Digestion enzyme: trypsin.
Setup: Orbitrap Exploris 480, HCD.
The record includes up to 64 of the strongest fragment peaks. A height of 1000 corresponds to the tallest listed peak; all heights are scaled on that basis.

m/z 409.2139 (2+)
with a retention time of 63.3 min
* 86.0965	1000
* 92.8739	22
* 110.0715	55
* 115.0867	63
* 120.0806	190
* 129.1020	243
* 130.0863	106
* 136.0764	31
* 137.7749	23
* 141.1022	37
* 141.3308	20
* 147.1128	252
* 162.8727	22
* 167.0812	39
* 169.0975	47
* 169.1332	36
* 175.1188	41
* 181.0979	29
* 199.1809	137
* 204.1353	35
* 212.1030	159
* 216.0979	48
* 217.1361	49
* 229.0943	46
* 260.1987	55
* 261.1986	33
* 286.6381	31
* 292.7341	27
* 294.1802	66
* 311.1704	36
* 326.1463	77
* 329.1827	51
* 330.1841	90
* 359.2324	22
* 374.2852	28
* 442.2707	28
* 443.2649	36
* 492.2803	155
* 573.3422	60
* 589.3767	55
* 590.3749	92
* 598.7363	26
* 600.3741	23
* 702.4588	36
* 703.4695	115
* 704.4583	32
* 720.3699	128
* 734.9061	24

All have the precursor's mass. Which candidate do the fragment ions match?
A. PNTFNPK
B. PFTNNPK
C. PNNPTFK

Answer: C
Matched b and y ion counts: 3 for A, 2 for B and 6 for C.

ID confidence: 0.95
Identified fragments: {"120.0806": "imm. F", "129.1020": "y1-H2O", "130.0863": "y1-NH3", "147.1128": "y1", "212.1030": "b2", "294.1802": "y2", "326.1463": "b3", "492.2803": "y4", "720.3699": "y6"}